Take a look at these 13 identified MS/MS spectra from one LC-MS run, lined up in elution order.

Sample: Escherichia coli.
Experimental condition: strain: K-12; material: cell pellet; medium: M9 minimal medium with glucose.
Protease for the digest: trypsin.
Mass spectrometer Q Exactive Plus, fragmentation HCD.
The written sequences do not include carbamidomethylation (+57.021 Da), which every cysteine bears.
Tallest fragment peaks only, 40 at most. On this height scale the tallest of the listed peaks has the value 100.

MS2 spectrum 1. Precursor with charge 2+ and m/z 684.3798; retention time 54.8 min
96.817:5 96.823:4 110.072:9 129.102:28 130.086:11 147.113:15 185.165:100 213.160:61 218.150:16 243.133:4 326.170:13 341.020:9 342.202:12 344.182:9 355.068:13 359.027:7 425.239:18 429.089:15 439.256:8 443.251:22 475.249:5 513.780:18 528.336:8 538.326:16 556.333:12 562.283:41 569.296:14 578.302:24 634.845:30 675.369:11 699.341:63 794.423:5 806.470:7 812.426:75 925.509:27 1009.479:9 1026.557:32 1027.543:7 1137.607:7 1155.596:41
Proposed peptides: {"VLETILHSEQAK": 0.99}
Chemical formula: C60H102N16O20
Backbone bonds with an ion: 10 of 11
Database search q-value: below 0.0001
Source protein: Selenide, water dikinase (selD, P66794)
Peak assignments: 110.072 is Imm-H, 129.102 is y1-H2O+, 130.086 is y1-NH3+, 147.113 is y1+, 185.165 is a2+, 213.160 is b2+, 218.150 is y2+, 243.133 is LE internal, 326.170 is LET-H2O internal, 342.202 is b3+, 344.182 is LET internal, 425.239 is b4-H2O+, 443.251 is b4+, 475.249 is y4+, 513.780 is y9++, 528.336 is a5+, 538.326 is b5-H2O+, 556.333 is b5+, 562.283 is y5+, 569.296 is y10-H2O++, 578.302 is y10++, 634.845 is y11++, 675.369 is precursor-H2O++, 699.341 is y6+, 806.470 is b7+, 812.426 is y7+, 925.509 is y8+, 1026.557 is y9+, 1155.596 is y10+

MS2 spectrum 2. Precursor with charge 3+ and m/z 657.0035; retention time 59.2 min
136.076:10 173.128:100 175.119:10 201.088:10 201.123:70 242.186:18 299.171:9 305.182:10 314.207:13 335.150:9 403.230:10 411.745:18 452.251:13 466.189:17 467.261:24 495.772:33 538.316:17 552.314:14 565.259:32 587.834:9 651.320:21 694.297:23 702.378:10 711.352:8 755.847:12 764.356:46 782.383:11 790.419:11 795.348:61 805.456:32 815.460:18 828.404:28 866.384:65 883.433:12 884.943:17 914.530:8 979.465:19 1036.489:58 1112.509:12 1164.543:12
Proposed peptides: {"SLLKPEHQGLATEVMCR": 0.99}
Chemical formula: C83H141N25O26S2
Backbone bonds with an ion: 13 of 16
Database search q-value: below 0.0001
Source protein: Selenide, water dikinase (selD, P66794)
Peak assignments: 173.128 is a2+, 175.119 is y1+, 201.123 is b2+, 242.186 is LK internal, 299.171 is QGL internal, 314.207 is b3+, 335.150 is y2+, 403.230 is b7++, 466.189 is y3+, 467.261 is b8++, 495.772 is b9++, 552.314 is b10++, 565.259 is y4+, 587.834 is b11++, 694.297 is y5+, 755.847 is y13-NH3++, 764.356 is y13++, 795.348 is y6+, 805.456 is b7+, 828.404 is y14++, 866.384 is y7+, 884.943 is y15++, 979.465 is y8+, 1036.489 is y9+, 1164.543 is y10+

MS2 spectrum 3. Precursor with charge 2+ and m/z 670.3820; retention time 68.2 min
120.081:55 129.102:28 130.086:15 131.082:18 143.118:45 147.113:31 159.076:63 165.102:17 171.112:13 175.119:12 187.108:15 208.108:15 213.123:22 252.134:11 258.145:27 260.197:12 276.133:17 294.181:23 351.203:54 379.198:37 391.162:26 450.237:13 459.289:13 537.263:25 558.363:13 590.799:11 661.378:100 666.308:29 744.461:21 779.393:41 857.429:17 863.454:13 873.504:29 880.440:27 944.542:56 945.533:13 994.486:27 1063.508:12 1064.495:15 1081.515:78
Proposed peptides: {"QPAVAESVVAQIK": 0.99}
Chemical formula: C59H102N16O19
Backbone bonds with an ion: 7 of 12
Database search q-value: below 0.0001
Source protein: Phospho-2-dehydro-3-deoxyheptonate aldolase, Tyr-sensitive (aroF, P00888)
Peak assignments: 129.102 is y1-H2O+, 130.086 is y1-NH3+, 147.113 is y1+, 208.108 is b2-H2O+, 260.197 is y2+, 379.198 is b4-NH3+, 450.237 is b5-NH3+, 459.289 is y4+, 558.363 is y5+, 661.378 is precursor-H2O++, 666.308 is b7-NH3+, 744.461 is y7+, 863.454 is b9-H2O+, 873.504 is y8+, 944.542 is y9+
Likely also present: TGVSNTLENEFK/2 at m/z 669.83, with 159.076 is b2+, 258.145 is b3+, 294.181 is y2+, 537.263 is y4+, 779.393 is y6+, 880.440 is y7+, 994.486 is y8+, 1081.515 is y9+

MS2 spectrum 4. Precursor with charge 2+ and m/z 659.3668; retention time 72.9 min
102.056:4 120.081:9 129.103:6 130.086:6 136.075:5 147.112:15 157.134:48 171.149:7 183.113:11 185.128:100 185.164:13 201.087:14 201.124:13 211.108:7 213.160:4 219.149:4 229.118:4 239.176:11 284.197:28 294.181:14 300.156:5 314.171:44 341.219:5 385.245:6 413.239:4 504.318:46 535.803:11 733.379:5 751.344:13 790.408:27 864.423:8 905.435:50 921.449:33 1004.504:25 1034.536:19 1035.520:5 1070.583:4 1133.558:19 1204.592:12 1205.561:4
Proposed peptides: {"IAVIGLTTDDTAK": 0.99}
Chemical formula: C57H100N14O21
Backbone bonds with an ion: 6 of 12
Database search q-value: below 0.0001
Source protein: Protein UshA (ushA, P07024)
Peak assignments: 129.103 is y1-H2O+, 130.086 is y1-NH3+, 147.112 is y1+, 157.134 is a2+, 185.128 is b2+, 185.164 is VI-CO internal, 201.124 is y2-NH3+, 213.160 is VI internal, 284.197 is b3+, 341.219 is AVIG internal, 385.245 is IGLT internal, 751.344 is y7+, 864.423 is y8+, 921.449 is y9+, 1034.536 is y10+
Likely also present: IAEVDGNDPLFK/2 at m/z 659.34, with 294.181 is y2+, 314.171 is b3+, 413.239 is b4+, 504.318 is y4+, 790.408 is y7+, 905.435 is y8+, 1004.504 is y9+

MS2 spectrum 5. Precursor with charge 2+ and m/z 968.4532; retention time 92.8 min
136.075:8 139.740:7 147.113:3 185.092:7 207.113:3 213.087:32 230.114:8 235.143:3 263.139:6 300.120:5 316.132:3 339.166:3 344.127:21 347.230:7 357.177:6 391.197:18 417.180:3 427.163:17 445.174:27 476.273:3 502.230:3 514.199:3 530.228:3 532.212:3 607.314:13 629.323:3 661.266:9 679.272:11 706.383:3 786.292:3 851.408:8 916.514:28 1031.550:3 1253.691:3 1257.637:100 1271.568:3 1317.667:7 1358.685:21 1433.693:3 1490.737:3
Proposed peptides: {"FSPDMTPEDPIVMESIK": 0.99}
Chemical formula: C85H134N18O29S2
Backbone bonds with an ion: 10 of 16
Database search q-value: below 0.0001
Source protein: Thioredoxin/glutathione peroxidase BtuE (btuE, P06610)
Peak assignments: 147.113 is y1+, 185.092 is SP internal, 207.113 is a2+, 213.087 is PD internal, 300.120 is SPD internal, 344.127 is PDM internal, 347.230 is y3+, 445.174 is PDMT internal, 476.273 is y4+, 607.314 is y5+, 629.323 is y11++, 661.266 is b6-H2O+, 679.272 is b6+, 706.383 is y6+, 851.408 is y15++, 916.514 is y8+, 1031.550 is y9+, 1257.637 is y11+, 1358.685 is y12+

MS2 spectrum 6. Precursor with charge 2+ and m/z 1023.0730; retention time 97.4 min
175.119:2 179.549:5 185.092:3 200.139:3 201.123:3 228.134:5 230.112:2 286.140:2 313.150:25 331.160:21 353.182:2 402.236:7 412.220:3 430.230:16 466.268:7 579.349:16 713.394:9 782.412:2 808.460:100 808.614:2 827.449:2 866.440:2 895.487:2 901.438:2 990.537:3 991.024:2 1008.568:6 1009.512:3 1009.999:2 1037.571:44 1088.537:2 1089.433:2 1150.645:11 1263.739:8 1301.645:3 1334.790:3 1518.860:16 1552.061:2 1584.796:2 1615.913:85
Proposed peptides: {"TTQVPPSALLPLNPEQLAR": 0.99}
Chemical formula: C91H153N25O28
Backbone bonds with an ion: 9 of 18
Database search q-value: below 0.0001
Source protein: Sulfite reductase [NADPH] flavoprotein alpha-component (cysJ, Q8X7U1)
Peak assignments: 175.119 is y1+, 185.092 is b2-H2O+, 200.139 is QV-CO internal, 228.134 is QV internal, 230.112 is TQ internal, 313.150 is b3-H2O+, 331.160 is b3+, 353.182 is PPSA internal, 402.236 is a4+, 412.220 is b4-H2O+, 430.230 is b4+, 466.268 is PPSAL internal, 579.349 is PPSALL internal, 713.394 is y6+, 782.412 is b8+, 808.460 is y15++, 895.487 is b9+, 1008.568 is b10+, 1037.571 is y9+, 1150.645 is y10+, 1263.739 is y11+, 1334.790 is y12+, 1518.860 is y14+, 1615.913 is y15+

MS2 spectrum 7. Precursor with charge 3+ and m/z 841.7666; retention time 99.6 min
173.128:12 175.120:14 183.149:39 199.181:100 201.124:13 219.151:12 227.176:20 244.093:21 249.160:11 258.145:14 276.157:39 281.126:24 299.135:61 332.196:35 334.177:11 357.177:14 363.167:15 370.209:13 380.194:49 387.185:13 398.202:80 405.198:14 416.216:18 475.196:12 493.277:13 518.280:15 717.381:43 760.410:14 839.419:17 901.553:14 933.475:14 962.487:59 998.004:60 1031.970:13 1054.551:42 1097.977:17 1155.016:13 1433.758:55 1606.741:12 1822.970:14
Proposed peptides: {"GGTTVIAFVEDPDGYKIELIEEK": 0.90}
Chemical formula: C114H179N25O39
Backbone bonds with an ion: 9 of 22
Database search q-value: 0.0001
Source protein: Lactoylglutathione lyase (gloA, P0AC82)
Peak assignments: 173.128 is TV-CO internal, 199.181 is LI-CO internal, 201.124 is TV internal, 227.176 is LI internal, 258.145 is y2-H2O+, 276.157 is y2+, 299.135 is b4-H2O+, 332.196 is IAF internal, 387.185 is y3-H2O+, 398.202 is b5-H2O+, 405.198 is y3+, 416.216 is b5+, 518.280 is y4+, 717.381 is y12++, 760.410 is y6+, 839.419 is y14++, 962.487 is y16++, 998.004 is y17++, 1054.551 is y18++, 1433.758 is y12+

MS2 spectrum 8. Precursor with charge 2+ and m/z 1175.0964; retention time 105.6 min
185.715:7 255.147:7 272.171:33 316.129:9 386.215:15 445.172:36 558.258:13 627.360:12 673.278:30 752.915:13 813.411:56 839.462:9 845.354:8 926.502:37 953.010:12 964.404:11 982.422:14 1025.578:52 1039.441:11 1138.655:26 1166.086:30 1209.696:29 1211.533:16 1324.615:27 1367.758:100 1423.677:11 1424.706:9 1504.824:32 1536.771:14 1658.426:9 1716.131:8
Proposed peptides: {"(pyro)-QGFELDATHGTAIVLGEAGINPR": 0.99}
Chemical formula: C103H161N29O34
Backbone bonds with an ion: 15 of 22
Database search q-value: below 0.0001
Source protein: Carbamoyl phosphate synthase large chain (carB, P63737)
Peak assignments: 255.147 is y2-NH3+, 272.171 is y2+, 316.129 is b3+, 386.215 is y3+, 445.172 is b4+, 558.258 is b5+, 627.360 is y6+, 673.278 is b6+, 752.915 is y15++, 813.411 is y8+, 845.354 is b8+, 926.502 is y9+, 953.010 is y19++, 964.404 is b9-H2O+, 982.422 is b9+, 1025.578 is y10+, 1039.441 is b10+, 1138.655 is y11+, 1166.086 is precursor-H2O++, 1209.696 is y12+, 1211.533 is b12+, 1324.615 is b13+, 1367.758 is y14+, 1423.677 is b14+, 1504.824 is y15+, 1536.771 is b15+

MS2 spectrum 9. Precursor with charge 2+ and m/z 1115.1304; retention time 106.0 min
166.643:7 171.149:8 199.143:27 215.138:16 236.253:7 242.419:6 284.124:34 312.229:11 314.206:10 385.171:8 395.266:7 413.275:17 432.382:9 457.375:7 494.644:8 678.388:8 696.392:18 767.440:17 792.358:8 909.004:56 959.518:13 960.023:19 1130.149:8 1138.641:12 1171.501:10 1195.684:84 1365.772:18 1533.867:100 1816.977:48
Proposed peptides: {"VVITPGEPAGIGPDLVVQLAQR": 0.90}
Chemical formula: C100H169N27O30
Backbone bonds with an ion: 7 of 21
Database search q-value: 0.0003
Source protein: 4-hydroxythreonine-4-phosphate dehydrogenase (pdxA, P58713)
Peak assignments: 171.149 is a2+, 199.143 is b2+, 215.138 is IT internal, 284.124 is PGE internal, 312.229 is b3+, 314.206 is VIT internal, 385.171 is TPGE internal, 395.266 is b4-H2O+, 413.275 is b4+, 678.388 is b7-H2O+, 696.392 is b7+, 767.440 is y15++, 909.004 is y18++, 959.518 is y19++, 960.023 is y19++ iso1, 1138.641 is y10+, 1195.684 is y11+, 1365.772 is y13+, 1533.867 is y15+, 1816.977 is y18+

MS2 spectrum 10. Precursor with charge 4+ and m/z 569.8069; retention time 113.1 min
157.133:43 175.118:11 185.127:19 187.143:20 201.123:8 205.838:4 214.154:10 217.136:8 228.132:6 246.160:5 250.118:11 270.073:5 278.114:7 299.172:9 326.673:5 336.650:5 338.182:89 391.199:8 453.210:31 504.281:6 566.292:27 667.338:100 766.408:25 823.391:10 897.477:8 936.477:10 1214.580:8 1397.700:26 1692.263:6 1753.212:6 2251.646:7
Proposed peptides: {"ALNYLIHQLESDIVTIDYR": 0.90}
Chemical formula: C103H162N26O32
Backbone bonds with an ion: 9 of 18
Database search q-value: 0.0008
Source protein: S-adenosylmethionine decarboxylase proenzyme (speD, P0A7F7)
Peak assignments: 157.133 is a2+, 175.118 is y1+, 185.127 is b2+, 201.123 is VT internal, 228.132 is LN internal, 250.118 is NY-CO internal, 278.114 is NY internal, 299.172 is b3+, 338.182 is y2+, 391.199 is LNY internal, 453.210 is y3+, 504.281 is LNYL internal, 566.292 is y4+, 667.338 is y5+, 766.408 is y6+, 1397.700 is b12+

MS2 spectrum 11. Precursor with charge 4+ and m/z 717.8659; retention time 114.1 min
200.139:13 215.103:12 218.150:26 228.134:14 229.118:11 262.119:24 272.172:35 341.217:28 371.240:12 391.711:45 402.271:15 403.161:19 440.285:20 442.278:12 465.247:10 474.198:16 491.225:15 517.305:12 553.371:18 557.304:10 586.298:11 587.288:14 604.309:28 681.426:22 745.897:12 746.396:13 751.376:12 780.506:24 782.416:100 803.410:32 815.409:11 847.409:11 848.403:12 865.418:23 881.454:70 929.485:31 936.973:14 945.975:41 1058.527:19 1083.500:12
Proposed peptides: {"QYQALFNLEGVDLEFRDEALDAIAK": 0.90}
Chemical formula: C129H198N32O42
Backbone bonds with an ion: 10 of 24
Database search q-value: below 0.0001
Source protein: ATP-dependent Clp protease ATP-binding subunit ClpX (clpX, P0A6H3)
Peak assignments: 200.139 is y2-H2O+, 215.103 is VD internal, 218.150 is y2+, 228.134 is NL internal, 229.118 is DL internal, 262.119 is FN internal, 402.271 is y4+, 403.161 is b3-NH3+, 474.198 is b4-NH3+, 491.225 is b4+, 586.298 is b5-H2O+, 587.288 is b5-NH3+, 604.309 is b5+, 745.897 is y13++, 746.396 is y13++ iso1, 751.376 is b6+, 803.410 is y14++, 847.409 is b7-H2O+, 865.418 is b7+, 881.454 is y16++, 936.973 is y17-H2O++, 945.975 is y17++

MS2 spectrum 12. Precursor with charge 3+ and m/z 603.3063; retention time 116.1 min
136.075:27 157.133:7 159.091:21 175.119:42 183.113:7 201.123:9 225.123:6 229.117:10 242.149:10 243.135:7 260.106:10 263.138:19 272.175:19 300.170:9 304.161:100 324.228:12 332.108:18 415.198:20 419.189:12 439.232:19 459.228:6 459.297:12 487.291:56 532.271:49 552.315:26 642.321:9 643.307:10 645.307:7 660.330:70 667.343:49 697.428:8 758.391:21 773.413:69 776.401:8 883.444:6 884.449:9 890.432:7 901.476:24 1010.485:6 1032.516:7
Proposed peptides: {"WLDLTFMQLQLDER": 0.99}
Chemical formula: C82H126N20O24S
Backbone bonds with an ion: 10 of 13
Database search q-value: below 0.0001
Source protein: L-amino acid N-acyltransferase MnaT (mnaT, P76112)
Peak assignments: 159.091 is Imm-W, 175.119 is y1+, 201.123 is LD-CO internal, 229.117 is LD internal, 242.149 is QL internal, 260.106 is MQ internal, 272.175 is a2+, 300.170 is b2+, 304.161 is y2+, 415.198 is b3+, 419.189 is y3+, 532.271 is y4+, 642.321 is y5-H2O+, 643.307 is y5-NH3+, 660.330 is y5+, 758.391 is b6-H2O+, 773.413 is y6+, 776.401 is b6+, 884.449 is y7-NH3+, 901.476 is y7+, 1032.516 is y8+

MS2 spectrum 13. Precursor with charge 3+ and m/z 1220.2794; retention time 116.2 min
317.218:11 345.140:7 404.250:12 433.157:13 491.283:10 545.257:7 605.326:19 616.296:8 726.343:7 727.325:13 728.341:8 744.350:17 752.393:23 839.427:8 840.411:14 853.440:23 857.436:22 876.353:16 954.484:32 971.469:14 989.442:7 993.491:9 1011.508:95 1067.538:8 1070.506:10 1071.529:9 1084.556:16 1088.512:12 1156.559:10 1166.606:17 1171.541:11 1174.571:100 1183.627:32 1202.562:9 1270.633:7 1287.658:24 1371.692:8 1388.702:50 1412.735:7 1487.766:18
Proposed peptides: {"ITTDNAQINLVTQDVTSEDLVTLYGTTFNSSGLK": 0.99}
Chemical formula: C158H256N40O59
Backbone bonds with an ion: 20 of 33
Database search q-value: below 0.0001
Source protein: Lipopolysaccharide export system protein LptC (lptC, P0ADW1)
Peak assignments: 317.218 is y3+, 345.140 is TQD internal, 404.250 is y4+, 433.157 is TSED internal, 491.283 is y5+, 545.257 is b5+, 605.326 is y6+, 616.296 is b6+, 726.343 is b7-H2O+, 727.325 is b7-NH3+, 744.350 is b7+, 752.393 is y7+, 839.427 is b8-H2O+, 840.411 is b8-NH3+, 853.440 is y8+, 857.436 is b8+, 954.484 is y9+, 971.469 is b9+, 993.491 is y10-H2O+, 1011.508 is y10+, 1067.538 is b10-NH3+, 1084.556 is b10+, 1156.559 is y11-H2O+, 1166.606 is b11-NH3+, 1174.571 is y11+, 1183.627 is b11+, 1270.633 is y12-NH3+, 1287.658 is y12+, 1371.692 is y13-NH3+, 1388.702 is y13+, 1412.735 is b13+, 1487.766 is y14+